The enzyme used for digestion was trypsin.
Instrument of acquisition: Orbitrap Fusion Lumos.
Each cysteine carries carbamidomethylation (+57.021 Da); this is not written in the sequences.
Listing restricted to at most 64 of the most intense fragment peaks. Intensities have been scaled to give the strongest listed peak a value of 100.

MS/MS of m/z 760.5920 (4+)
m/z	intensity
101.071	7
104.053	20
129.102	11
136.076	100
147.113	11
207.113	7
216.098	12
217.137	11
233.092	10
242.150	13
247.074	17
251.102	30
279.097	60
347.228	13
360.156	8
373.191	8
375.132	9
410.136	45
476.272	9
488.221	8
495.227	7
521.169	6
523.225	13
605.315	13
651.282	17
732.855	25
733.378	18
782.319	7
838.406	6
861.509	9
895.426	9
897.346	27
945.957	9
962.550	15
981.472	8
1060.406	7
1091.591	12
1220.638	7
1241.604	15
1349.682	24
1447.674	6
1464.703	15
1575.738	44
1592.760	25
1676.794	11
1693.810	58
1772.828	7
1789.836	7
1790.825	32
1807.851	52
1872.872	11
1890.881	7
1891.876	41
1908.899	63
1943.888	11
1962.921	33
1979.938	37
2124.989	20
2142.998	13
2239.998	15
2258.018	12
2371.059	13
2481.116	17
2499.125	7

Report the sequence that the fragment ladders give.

Precursor neutral mass is 3038.339 Da (m/z 760.5920, charge state 4+).

y ladder, starting at 19.018 for water plus a proton, read from the C-terminus:
y1 147.113: +128.095 = K
y3 347.228: +200.115 = perhaps L/I + S, or T + V (order unknown)
y4 476.272: +129.044 = E
y5 605.315: +129.043 = E
y7 861.509: +256.194 = tentatively K + K
y8 962.550: +101.041 = T
y9 1091.591: +129.041 = E
y10 1220.638: +129.047 = E
y11 1349.682: +129.044 = E
y12 1464.703: +115.021 = D
y13 1592.760: +128.057 = Q
y14 1693.810: +101.050 = T
y15 1807.851: +114.041 = N
y16 1908.899: +101.048 = T
y17 1979.938: +71.039 = A
y18 2142.998: +163.060 = Y
y19 2258.018: +115.020 = D
MH+ - last y ion: 781.33 = a gap of unknown composition

With a proton (1.007) as the starting point, the b ladder from the N-terminus reads:
b2 279.097: +278.090 = perhaps D + Y, or F + M, or M + M(+15.99) (order unknown)
b3 410.136: +131.039 = M
b4 523.225: +113.089 = L/I
b5 651.282: +128.057 = Q
b6 782.319: +131.037 = M
b7 897.346: +115.027 = D
b8 1060.406: +163.060 = Y

That gives [278.090 Da]MLQMDYATNTQDEEET[256.194 Da]EE[200.115 Da]K; these steps do not settle the rest. L is written for L/I.

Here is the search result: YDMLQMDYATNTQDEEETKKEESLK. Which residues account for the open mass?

Gap 278.090 -> YD (278.090)
Gap 256.194 -> KK (256.190)
Gap 200.115 -> SL (200.116)
The peptide's calculated mass is 3038.337 Da.

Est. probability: 99%
Annotation: 147.113 (y1), 347.228 (y3), 476.272 (y4), 605.315 (y5), 861.509 (y7), 962.550 (y8), 1091.591 (y9), 1220.638 (y10), 1349.682 (y11), 1464.703 (y12), 732.855 (y12(2+)), 1592.760 (y13), 1693.810 (y14), 1807.851 (y15), 1908.899 (y16), 1979.938 (y17), 2142.998 (y18), 2258.018 (y19), 279.097 (b2), 410.136 (b3), 523.225 (b4), 651.282 (b5), 782.319 (b6), 897.346 (b7), 1060.406 (b8), 129.102 (y1-H2O), 1447.674 (y12-NH3), 1575.738 (y13-NH3), 1676.794 (y14-NH3), 838.406 (y14-H2O(2+)), 1789.836 (y15-H2O), 1790.825 (y15-NH3), 895.426 (y15-H2O(2+)), 1890.881 (y16-H2O), 1891.876 (y16-NH3), 1962.921 (y17-NH3), 981.472 (y17-H2O(2+)), 2124.989 (y18-H2O), 2239.998 (y19-H2O), 2371.059 (y20-H2O), 2499.125 (y21-H2O), 251.102 (a2), 495.227 (a4), 216.098 (int TN), 242.150 (int LQ), 247.074 (int DM), 360.156 (int DML), 373.191 (int MLQ), 375.132 (int QMD), 101.071 (imm Q), 104.053 (imm M), 136.076 (imm Y)